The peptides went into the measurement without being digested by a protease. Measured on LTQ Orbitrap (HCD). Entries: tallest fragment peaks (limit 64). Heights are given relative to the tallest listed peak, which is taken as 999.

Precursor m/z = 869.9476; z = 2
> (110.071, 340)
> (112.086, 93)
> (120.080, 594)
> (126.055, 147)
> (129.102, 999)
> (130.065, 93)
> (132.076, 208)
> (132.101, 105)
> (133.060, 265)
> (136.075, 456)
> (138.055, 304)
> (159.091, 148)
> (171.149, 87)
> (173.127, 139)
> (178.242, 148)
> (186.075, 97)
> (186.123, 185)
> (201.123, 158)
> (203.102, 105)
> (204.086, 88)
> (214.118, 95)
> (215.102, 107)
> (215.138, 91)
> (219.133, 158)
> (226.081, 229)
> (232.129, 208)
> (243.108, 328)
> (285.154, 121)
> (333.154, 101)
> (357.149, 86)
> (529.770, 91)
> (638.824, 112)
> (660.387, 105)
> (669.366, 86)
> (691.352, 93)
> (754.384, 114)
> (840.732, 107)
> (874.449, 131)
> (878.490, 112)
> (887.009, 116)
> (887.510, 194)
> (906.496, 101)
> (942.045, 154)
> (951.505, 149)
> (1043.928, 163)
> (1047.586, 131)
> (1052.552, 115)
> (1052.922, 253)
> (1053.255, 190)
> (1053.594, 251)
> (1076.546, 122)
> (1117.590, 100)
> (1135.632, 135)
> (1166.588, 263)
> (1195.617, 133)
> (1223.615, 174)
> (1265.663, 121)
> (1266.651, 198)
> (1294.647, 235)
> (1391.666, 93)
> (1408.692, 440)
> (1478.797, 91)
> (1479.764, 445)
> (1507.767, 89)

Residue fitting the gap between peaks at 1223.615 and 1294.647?
With a residue mass of 71.037, alanine (A) matches the gap of 71.032.

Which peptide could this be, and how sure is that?
NQNTFLRTTFANVVN
Confidence: 99%
Alternatives: -

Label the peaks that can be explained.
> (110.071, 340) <?>
> (112.086, 93) <immonium R-17>
> (120.080, 594) <immonium F>
> (126.055, 147) <?>
> (129.102, 999) <?>
> (130.065, 93) <?>
> (132.076, 208) <?>
> (132.101, 105) <?>
> (133.060, 265) <y1>
> (136.075, 456) <?>
> (138.055, 304) <?>
> (159.091, 148) <?>
> (171.149, 87) <?>
> (173.127, 139) <?>
> (178.242, 148) <?>
> (186.075, 97) <?>
> (186.123, 185) <?>
> (201.123, 158) <?>
> (203.102, 105) <?>
> (204.086, 88) <?>
> (214.118, 95) <y2-18>
> (215.102, 107) <y2-17>
> (215.138, 91) <?>
> (219.133, 158) <?>
> (226.081, 229) <b2-17>
> (232.129, 208) <y2>
> (243.108, 328) <b2>
> (285.154, 121) <internal ANV>
> (333.154, 101) <internal FAN>
> (357.149, 86) <b3>
> (529.770, 91) <b9-18^2>
> (638.824, 112) <b11-18^2>
> (660.387, 105) <?>
> (669.366, 86) <?>
> (691.352, 93) <?>
> (754.384, 114) <b13^2>
> (840.732, 107) <?>
> (874.449, 131) <b7>
> (878.490, 112) <?>
> (887.009, 116) <?>
> (887.510, 194) <?>
> (906.496, 101) <?>
> (942.045, 154) <?>
> (951.505, 149) <?>
> (1043.928, 163) <?>
> (1047.586, 131) <?>
> (1052.552, 115) <?>
> (1052.922, 253) <?>
> (1053.255, 190) <?>
> (1053.594, 251) <?>
> (1076.546, 122) <b9>
> (1117.590, 100) <y10-17>
> (1135.632, 135) <?>
> (1166.588, 263) <?>
> (1195.617, 133) <a10>
> (1223.615, 174) <b10>
> (1265.663, 121) <?>
> (1266.651, 198) <a11>
> (1294.647, 235) <b11>
> (1391.666, 93) <b12-17>
> (1408.692, 440) <b12>
> (1478.797, 91) <?>
> (1479.764, 445) <y13-17>
> (1507.767, 89) <b13>

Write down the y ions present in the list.
y1 and y2.

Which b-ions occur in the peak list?
b2, b3, b7, b9, b10, b11, b12 and b13.

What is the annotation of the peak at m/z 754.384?
m/z: 754.384 | Ion: b13^2 | Description: the first 13 residues (NQNTFLRTTFANV), charge 2+